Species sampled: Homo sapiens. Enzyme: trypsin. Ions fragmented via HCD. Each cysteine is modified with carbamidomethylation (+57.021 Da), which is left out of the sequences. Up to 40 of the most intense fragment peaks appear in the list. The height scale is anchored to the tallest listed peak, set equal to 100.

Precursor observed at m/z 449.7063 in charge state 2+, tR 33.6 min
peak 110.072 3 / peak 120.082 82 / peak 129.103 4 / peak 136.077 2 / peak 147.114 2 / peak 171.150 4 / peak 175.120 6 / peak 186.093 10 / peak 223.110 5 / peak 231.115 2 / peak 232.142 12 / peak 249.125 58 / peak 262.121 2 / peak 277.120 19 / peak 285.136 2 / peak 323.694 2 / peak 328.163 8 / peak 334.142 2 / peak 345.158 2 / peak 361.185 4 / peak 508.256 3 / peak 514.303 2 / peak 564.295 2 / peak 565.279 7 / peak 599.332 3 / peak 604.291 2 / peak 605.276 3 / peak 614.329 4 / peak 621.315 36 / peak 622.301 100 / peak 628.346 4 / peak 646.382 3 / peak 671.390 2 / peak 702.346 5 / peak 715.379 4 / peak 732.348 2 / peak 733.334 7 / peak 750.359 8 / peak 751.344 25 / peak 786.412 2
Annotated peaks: 120.082 Imm-F, 175.120 y1, 232.142 y2, 249.125 a2, 262.121 int GGF, 277.120 b2, 334.142 b3, 361.185 y3, 508.256 y4, 565.279 y5, 605.276 y6-NH3, 622.301 y6, 733.334 y7-H2O, 751.344 y7
Top candidate: FEGGFQ[+0.9840]GR [0.99]
Mods: deamidation on Q6; Elemental formula: C40H55N11O13; Bond coverage: 7 of 7; Source protein: Protein farnesyltransferase subunit beta (FNTB, P49356); Protein's organism: Homo sapiens